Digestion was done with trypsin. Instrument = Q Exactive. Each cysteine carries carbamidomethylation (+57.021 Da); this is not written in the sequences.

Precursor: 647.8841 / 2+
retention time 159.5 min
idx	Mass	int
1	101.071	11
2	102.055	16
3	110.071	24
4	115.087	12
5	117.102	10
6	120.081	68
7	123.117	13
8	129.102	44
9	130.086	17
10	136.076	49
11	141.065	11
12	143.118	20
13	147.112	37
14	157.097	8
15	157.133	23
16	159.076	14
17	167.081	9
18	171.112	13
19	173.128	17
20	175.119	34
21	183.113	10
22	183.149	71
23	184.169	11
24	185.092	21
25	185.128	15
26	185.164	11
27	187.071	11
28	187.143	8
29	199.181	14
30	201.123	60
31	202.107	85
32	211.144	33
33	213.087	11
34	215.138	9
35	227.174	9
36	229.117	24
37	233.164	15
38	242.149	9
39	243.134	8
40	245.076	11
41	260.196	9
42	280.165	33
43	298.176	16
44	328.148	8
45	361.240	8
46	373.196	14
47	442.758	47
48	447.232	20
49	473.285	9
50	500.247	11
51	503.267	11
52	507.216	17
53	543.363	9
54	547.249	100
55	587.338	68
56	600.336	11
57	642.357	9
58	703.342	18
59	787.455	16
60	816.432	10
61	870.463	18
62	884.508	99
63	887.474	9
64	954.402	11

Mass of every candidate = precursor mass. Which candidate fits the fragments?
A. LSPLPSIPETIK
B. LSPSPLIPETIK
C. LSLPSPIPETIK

Option A. b and y ion matches: 9 for A, 6 for B and 7 for C.

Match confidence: 99%
Ion assignments: y1 = 147.11; y2 = 260.20; y3 = 361.24; y5 = 587.34; y7 = 787.46; y8 = 884.51; y8^2 = 442.76; b2 = 201.12; b3 = 298.18; y1-H2O = 129.10; y1-NH3 = 130.09; b2-H2O = 183.11; b3-H2O = 280.17; a2 = 173.13; int(PET) = 328.15; imm E = 102.06